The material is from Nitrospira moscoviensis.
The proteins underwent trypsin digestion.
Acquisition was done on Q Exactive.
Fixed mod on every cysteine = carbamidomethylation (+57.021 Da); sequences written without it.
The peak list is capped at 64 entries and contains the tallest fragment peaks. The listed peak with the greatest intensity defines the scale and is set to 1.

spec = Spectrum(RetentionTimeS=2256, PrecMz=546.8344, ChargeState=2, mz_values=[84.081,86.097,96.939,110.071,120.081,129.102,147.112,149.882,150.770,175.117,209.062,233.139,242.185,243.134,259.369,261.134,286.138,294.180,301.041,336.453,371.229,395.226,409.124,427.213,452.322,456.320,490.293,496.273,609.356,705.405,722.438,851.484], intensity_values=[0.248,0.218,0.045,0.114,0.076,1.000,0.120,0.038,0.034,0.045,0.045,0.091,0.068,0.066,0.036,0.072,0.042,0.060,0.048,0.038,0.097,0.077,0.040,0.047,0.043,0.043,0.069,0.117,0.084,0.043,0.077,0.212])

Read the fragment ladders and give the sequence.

A neutral mass of 1091.654 Da follows from the precursor at m/z 546.8344 with charge 2+.

From a start of water plus a proton (19.018), the y ions read from the C-terminal end:
y1 147.112: +128.094 = K
y2 294.180: +147.068 = F
y3 395.226: +101.046 = T
y4 496.273: +101.047 = T
y5 609.356: +113.083 = L/I
y6 722.438: +113.082 = L/I
y7 851.484: +129.046 = E
Gap from the last y ion to MH+: 241.18 = a mass that would fit K + L/I

b-ion series, N-terminus onward, starting at 1.007 (a proton):
b2 242.185: +241.178 = a mass that would fit K + L/I
b3 371.229: +129.044 = E

These singly charged ions give only part of the sequence: <gap 241.178>ELLTTFK. Mass does not tell L from I, so L stands for either.

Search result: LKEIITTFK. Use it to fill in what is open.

Gap 241.178 -> LK (241.179)
The whole peptide comes to 1091.659 Da, against 1091.654 measured.

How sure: high, 99%
Annotated peaks:
imm K-NH3	84.081
imm L/I	86.097
imm F	120.081
y(1)-H2O+	129.102
y(1)+	147.112
b(2)+	242.185
y(2)+	294.180
b(3)+	371.229
y(3)+	395.226
y(8)++	490.293
y(4)+	496.273
y(5)+	609.356
y(6)-NH3+	705.405
y(6)+	722.438
y(7)+	851.484